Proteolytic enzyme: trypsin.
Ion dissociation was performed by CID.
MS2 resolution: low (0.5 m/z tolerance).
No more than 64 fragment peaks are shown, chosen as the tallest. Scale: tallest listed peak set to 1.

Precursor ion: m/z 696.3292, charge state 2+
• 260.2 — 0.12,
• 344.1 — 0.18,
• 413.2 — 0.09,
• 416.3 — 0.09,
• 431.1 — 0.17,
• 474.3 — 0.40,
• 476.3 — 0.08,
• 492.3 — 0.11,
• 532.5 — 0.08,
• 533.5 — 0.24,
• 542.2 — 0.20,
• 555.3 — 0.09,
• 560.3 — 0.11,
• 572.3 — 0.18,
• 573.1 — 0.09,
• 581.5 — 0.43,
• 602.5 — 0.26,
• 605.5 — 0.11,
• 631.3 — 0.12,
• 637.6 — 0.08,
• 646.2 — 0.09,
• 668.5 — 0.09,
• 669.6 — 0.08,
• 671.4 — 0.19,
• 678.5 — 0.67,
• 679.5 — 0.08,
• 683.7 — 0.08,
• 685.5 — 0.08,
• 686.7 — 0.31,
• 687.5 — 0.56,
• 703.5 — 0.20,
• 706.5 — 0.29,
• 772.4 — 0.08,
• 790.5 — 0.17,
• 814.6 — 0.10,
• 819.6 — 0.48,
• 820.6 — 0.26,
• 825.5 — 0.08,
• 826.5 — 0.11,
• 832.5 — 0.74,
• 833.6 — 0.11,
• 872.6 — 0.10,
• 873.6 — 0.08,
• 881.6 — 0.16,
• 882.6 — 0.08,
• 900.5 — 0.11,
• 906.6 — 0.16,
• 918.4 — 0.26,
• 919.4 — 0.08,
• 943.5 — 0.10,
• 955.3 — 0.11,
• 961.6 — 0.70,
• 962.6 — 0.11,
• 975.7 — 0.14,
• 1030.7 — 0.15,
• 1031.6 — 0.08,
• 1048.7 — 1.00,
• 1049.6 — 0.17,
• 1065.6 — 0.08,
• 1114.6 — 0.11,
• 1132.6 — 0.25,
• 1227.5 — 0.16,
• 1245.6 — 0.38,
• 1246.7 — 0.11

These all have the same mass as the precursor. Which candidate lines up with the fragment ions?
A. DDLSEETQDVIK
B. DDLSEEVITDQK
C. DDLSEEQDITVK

DDLSEETQDVIK, labeled A. b and y ions matched in the spectrum: 16 for A, 10 for B and 10 for C.

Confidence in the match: 0.99
Assigned peaks:
* 1048.7 = y9
* 832.5 = y7
* 961.6 = y8
* 687.5 = precursor-H2O++
* 581.5 = y10++
* 474.3 = y4
* 1245.6 = b11
* 918.4 = b8
* 602.5 = y5
* 1132.6 = b10
* 703.5 = y6
* 671.4 = b6-H2O
* 344.1 = b3
* 431.1 = b4
* 1049.6 = y9 13C
* 790.5 = b7
* 1227.5 = b11-H2O
* 260.2 = y2
* 560.3 = b5
* 1114.6 = b10-H2O
* 1246.7 = b11 13C
* 962.6 = y8 13C
* 833.6 = y7 13C
* 943.5 = y8-H2O
* 413.2 = b4-H2O
* 685.5 = y6-H2O
* 919.4 = b8 13C
* 772.4 = b7-H2O